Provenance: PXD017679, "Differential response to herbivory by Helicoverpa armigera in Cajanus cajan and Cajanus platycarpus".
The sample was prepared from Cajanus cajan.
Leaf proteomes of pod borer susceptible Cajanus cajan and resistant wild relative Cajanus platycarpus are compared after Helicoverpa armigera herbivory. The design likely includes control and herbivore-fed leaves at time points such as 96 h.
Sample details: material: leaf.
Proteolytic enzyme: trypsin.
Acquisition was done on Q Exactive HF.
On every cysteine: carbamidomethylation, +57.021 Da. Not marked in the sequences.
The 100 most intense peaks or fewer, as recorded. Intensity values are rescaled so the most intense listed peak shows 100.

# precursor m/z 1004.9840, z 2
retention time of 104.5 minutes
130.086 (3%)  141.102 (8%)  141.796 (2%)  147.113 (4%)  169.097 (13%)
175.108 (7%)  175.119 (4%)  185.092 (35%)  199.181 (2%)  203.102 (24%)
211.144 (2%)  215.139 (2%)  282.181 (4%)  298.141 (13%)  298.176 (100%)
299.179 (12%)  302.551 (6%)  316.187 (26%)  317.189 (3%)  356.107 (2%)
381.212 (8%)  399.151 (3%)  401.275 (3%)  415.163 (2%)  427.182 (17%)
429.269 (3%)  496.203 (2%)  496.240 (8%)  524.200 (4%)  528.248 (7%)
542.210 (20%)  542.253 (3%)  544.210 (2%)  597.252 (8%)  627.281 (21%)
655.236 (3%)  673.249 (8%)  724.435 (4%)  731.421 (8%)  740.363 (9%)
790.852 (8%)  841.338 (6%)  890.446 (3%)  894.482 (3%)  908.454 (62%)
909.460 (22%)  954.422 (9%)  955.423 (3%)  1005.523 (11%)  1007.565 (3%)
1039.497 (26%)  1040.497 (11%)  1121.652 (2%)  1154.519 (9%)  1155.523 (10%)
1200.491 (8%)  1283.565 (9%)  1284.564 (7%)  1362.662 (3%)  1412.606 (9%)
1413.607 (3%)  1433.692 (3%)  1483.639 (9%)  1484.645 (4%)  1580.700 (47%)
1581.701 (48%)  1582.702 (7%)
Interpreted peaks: y1 147.113; y3 381.212; y4 496.240; y5 627.281; y6 740.363; y8 908.454; y9 1039.497; y10 1154.519; y11 1283.565; y12 1412.606; y13 1483.639; y14 1580.700; y14++ 790.852; b2 203.102; b3 316.187; b4 429.269; y1-NH3 130.086; y8-H2O 890.446; b2-H2O 185.092; b3-H2O 298.176; a2 175.108; a4 401.275; int(PA-CO) 141.102; int(PA) 169.097; int(LP) 211.144; int(TI) 215.139; int(LPA) 282.181; int(PAE) 298.141; int(DMPA) 415.163; int(PAEE) 427.182; int(PAIMD) 528.248; int(PAEED) 542.210; int(PAEEDM) 673.249; b3-H2O iso1 299.179; b3 iso1 317.189; y8 iso1 909.460; y9 iso1 1040.497; y10 iso1 1155.523; y11 iso1 1284.564; y12 iso1 1413.607; y13 iso1 1484.645; y14 iso1 1581.701; y14 iso2 1582.702
Ranked matches: {"TTILPAEEDMPAIMDSFK": 0.99}
Formula: C88H141N19O30S2
Theoretical neutral mass: 2007.9533 Da
Precursor mass error: +0.1 ppm
Intensity explained: 86%
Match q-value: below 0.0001
Protein match: Alanine aminotransferase 2 (KK1_012566, A0A151TGW4)
Location: 445-462
Measured neutral mass: 2007.953 Da
Residues whose order the peaks leave open: P11-A12, S16-F17